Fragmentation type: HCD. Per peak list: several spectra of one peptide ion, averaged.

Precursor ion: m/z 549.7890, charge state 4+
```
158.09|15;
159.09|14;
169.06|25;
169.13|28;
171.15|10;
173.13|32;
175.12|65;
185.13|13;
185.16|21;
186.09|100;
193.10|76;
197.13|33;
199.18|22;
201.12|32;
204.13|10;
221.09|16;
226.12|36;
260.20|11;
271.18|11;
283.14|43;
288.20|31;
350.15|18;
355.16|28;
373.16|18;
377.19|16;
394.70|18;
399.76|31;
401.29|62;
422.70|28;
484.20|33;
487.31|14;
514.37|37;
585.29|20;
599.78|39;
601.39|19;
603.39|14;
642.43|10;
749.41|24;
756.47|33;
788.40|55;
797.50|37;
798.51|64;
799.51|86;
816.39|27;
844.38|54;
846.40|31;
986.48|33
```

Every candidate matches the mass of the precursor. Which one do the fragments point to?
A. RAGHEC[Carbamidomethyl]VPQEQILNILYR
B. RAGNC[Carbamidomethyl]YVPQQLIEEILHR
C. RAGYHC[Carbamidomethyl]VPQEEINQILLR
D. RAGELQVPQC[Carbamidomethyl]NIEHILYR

The peptide is RAGYHC[Carbamidomethyl]VPQEEINQILLR (C).

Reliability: almost certain
Assignments: y(1)-NH3+ 158.09, y(1)+ 175.12, y(2)-NH3+ 271.18, y(2)+ 288.20, int(PQE) 355.16, b(6)++ 373.16, y(3)+ 401.29, b(7)++ 422.70, int(PQEE) 484.20, y(4)+ 514.37, b(5)+ 585.29, b(10)++ 599.78, y(5)+ 642.43, y(6)+ 756.47, a(7)+ 816.39, b(7)+ 844.38